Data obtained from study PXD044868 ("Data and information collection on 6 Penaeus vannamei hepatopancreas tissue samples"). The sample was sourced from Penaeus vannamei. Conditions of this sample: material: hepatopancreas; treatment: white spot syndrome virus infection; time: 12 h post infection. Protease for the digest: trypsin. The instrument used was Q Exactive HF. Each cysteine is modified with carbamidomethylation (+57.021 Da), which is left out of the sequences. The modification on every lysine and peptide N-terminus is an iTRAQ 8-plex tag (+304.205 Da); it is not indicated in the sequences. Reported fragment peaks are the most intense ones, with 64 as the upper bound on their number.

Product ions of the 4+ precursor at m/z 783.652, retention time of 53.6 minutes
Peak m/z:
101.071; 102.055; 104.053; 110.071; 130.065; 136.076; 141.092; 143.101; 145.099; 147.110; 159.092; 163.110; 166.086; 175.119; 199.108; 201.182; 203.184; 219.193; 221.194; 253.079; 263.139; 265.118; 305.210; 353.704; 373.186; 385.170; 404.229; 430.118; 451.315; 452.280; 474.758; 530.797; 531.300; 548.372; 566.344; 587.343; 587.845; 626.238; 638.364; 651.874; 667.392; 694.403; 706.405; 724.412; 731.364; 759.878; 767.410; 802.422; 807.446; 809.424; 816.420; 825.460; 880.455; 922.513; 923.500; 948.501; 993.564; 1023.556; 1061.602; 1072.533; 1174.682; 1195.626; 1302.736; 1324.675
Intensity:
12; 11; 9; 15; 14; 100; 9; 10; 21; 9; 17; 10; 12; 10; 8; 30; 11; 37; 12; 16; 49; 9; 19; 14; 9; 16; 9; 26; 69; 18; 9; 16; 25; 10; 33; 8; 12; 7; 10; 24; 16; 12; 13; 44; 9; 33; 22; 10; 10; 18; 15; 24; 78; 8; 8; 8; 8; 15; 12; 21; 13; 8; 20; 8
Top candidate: FWEIISDEHGIQPTGEYTGTDK
How sure: 99%
Competing matches: -
Mods: only the fixed ones
Molecular formula: C127[13C]14H211N33[15N]2O45
Calculated monoisotopic mass: 3130.5709 Da
Backbone bonds with an ion: 15 of 21
Observed mass: 3130.579 Da
Order not fixed by the main ion series: E3-I5, S6-D7, P13-E16
Annotated peaks:
m/z 136.076: Y immonium
m/z 880.455: b(12)^2+
m/z 451.315: y(1)
m/z 724.412: y(4)
m/z 566.344: y(2)
m/z 759.878: b(10)^2+
m/z 825.460: y(5)
m/z 1072.533: b(16)^2+
m/z 305.210: whole tag
m/z 452.280: b(1)
m/z 159.092: W immonium
m/z 667.392: y(3)
m/z 385.170: PTGE internal
m/z 110.071: H immonium
m/z 816.420: b(11)^2+
m/z 353.704: y(4)-18^2+
m/z 706.405: y(4)-18
m/z 101.071: Q immonium
m/z 102.055: E immonium
m/z 638.364: b(2)
m/z 807.446: y(5)-18
m/z 265.118: YT internal
m/z 731.364: b(9)^2+
m/z 404.229: y(5)-18^2+
m/z 199.108: PT internal
m/z 993.564: b(5)
m/z 1195.626: b(7)
m/z 1324.675: b(8)